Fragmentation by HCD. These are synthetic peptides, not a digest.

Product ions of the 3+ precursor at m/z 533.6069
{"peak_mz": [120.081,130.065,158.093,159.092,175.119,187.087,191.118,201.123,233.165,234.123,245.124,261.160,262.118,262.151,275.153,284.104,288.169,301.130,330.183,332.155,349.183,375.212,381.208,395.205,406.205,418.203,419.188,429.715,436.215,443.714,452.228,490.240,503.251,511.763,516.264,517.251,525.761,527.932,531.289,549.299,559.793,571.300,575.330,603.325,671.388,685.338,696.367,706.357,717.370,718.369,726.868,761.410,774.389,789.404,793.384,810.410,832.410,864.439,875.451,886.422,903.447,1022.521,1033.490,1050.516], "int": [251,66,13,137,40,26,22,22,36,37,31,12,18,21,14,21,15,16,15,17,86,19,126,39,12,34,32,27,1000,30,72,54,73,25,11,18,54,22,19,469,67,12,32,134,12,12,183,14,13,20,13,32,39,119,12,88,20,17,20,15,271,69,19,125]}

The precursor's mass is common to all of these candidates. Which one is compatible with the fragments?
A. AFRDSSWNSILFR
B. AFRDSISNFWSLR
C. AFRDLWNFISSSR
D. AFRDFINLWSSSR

It is C, AFRDLWNFISSSR. For the b and y ions, the match counts are 4 for A, 4 for B, 17 for C and 7 for D.

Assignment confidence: 99%
Ions assigned:
m/z 120.081: imm(F)
m/z 158.093: y1-17
m/z 159.092: imm(W)
m/z 175.119: y1
m/z 191.118: a2
m/z 201.123: IS internal
m/z 233.165: FI-28 internal
m/z 234.123: NF-28 internal
m/z 245.124: y2-17
m/z 261.160: FI internal
m/z 262.118: NF internal
m/z 262.151: y2
m/z 275.153: y5^2
m/z 301.130: WN internal
m/z 332.155: y3-17
m/z 349.183: y3
m/z 375.212: b3
m/z 395.205: b6^2
m/z 418.203: y4-18
m/z 419.188: y4-17
m/z 436.215: y4
m/z 443.714: b7-17^2
m/z 452.228: b7^2
m/z 490.240: b4
m/z 517.251: b8-17^2
m/z 525.761: b8^2
m/z 527.932: precursor-17^3
m/z 531.289: y5-18
m/z 549.299: y5
m/z 571.300: RDLW internal
m/z 575.330: a5
m/z 603.325: b5
m/z 696.367: y6
m/z 761.410: a6
m/z 789.404: b6
m/z 793.384: y7-17
m/z 810.410: y7
m/z 875.451: a7
m/z 886.422: b7-17
m/z 903.447: b7
m/z 1022.521: a8
m/z 1033.490: b8-17
m/z 1050.516: b8